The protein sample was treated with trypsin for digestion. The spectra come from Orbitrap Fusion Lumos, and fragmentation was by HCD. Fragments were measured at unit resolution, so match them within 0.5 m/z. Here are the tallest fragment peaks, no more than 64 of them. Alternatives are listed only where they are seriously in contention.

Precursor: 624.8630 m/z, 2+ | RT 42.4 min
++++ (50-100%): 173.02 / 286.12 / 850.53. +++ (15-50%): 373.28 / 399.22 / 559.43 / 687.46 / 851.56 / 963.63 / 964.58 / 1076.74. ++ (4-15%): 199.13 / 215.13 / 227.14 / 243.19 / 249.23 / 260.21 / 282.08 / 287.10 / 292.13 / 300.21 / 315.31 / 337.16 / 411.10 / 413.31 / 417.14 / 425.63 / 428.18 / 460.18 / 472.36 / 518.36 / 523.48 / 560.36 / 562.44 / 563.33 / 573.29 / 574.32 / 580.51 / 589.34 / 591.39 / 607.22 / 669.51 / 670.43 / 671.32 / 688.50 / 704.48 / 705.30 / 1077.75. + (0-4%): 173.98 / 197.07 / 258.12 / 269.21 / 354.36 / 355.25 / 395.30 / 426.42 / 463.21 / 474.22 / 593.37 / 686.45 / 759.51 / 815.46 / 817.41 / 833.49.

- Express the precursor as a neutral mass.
  1247.711 Da, from (m/z − 1.00728) × 2.

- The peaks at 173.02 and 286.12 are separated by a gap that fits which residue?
  Delta = 113.10; match: leucine or isoleucine (L/I) (residue mass 113.08).

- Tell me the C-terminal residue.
  The residue is lysine (K).

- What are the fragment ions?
  y2 +LK = 260.21 | y3 +L = 373.28 | y6 +SNI = 687.46 | y7 +Y = 850.53 | y8 +L = 963.63 | y9 +I = 1076.74 | b2 +DG = 173.02 | b3 +I = 286.12 | b4 +L = 399.22 | b5 +Y = 562.44 | y2-17 = 243.19 | y3-18 = 355.25 | y6-18 = 669.51 | y6-17 = 670.43 | y7-17 = 833.49 | a3 = 258.12 | b5 isotope = 563.33 | y6-17 isotope = 671.32 | y6 isotope = 688.50 | y7 isotope = 851.56 | y8 isotope = 964.58 | y9 isotope = 1077.75

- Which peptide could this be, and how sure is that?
  DGILYSNILLK
Match probability: 0.99

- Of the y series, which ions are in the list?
  y2, y3, y6, y7, y8 and y9.

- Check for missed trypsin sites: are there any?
  None.

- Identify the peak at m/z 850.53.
  The ion y7 accounts for m/z 850.53: the last 7 residues (YSNILLK), charge 1+.

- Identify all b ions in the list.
  b2, b3, b4 and b5.